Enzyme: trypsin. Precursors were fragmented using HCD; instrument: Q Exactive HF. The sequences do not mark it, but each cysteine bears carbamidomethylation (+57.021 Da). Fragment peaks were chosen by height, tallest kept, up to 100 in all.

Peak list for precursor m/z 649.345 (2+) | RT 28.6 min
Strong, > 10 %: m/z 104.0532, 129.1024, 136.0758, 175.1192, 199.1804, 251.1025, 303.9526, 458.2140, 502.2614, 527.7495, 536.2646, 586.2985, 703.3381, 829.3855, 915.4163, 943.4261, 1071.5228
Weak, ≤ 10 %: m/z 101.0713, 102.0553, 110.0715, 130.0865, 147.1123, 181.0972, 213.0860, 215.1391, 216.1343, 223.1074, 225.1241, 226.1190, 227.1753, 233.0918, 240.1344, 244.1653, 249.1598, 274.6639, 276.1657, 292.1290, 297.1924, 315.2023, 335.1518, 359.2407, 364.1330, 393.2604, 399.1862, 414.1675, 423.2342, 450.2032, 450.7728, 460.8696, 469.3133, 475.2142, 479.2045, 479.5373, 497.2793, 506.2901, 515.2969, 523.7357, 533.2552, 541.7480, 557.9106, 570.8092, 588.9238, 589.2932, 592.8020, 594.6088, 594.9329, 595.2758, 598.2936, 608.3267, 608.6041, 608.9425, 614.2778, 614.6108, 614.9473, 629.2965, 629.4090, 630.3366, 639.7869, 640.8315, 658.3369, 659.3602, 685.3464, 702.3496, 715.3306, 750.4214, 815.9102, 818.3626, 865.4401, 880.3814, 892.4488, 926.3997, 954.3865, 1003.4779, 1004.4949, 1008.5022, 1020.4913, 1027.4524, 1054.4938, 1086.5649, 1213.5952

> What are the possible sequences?
LIKNNEYTFR 90%

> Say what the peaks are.
102.06 (Imm-E), 136.08 (Imm-Y), 175.12 (y1), 199.18 (a2), 227.18 (b2), 423.23 (y3), 469.31 (b4), 527.75 (y8-NH3^2), 536.26 (y8^2), 586.30 (y4), 592.80 (y9^2), 640.83 (prec-NH3^2), 829.39 (y6), 926.40 (y7-NH3), 943.43 (y7), 1054.49 (y8-NH3), 1071.52 (y8)